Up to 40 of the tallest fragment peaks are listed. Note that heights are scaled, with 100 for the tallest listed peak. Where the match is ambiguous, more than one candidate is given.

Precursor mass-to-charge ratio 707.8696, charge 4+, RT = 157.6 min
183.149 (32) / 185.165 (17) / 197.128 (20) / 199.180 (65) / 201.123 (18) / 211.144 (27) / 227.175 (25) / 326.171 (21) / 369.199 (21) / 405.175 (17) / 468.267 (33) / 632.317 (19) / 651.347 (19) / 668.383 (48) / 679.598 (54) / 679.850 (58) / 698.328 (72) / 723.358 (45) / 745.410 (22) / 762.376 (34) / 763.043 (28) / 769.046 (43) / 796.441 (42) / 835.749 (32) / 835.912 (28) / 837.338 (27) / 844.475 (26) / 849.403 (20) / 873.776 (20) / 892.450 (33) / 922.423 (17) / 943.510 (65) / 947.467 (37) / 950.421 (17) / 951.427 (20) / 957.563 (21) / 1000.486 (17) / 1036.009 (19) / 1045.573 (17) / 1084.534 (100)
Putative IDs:
* LPLSIHPATDLFKGEGESERDFTIR [90%]
Modified residues: none
Elemental formula: C126H198N34O40
Error: -0.4 ppm
Cleavages seen: 12 of 24
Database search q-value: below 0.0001
Protein: Helicase HerA central domain-containing protein (CT1094, Q8KDF6)
Protein positions: 645-669
Protein's organism: Chlorobaculum tepidum
Precursor neutral mass: 2827.449 Da
Order not shown by the fragments: S4-I5, T9-D10, G14-R20, D21-R25
Peak assignments: y5 (651.347), y12(2+) (698.328), y13(2+) (762.376), y14(2+) (835.912), y15(2+) (892.450), y17(2+) (1000.486), y18(2+) (1036.009), y19(2+) (1084.534), y19(3+) (723.358), y20(3+) (769.046), y22(3+) (835.749), y24(4+) (679.598), b2 (211.144), b10 (1045.573), a2 (183.149), int LS (201.123), y24(4+) 13C (679.850)

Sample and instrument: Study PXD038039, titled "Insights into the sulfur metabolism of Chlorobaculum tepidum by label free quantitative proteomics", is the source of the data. Organism of origin: Chlorobaculum tepidum TLS. Conditions of this sample: material: whole cell lysate; time: 20 hours post incubation. The proteins had been digested by trypsin. Peptides were fragmented with HCD.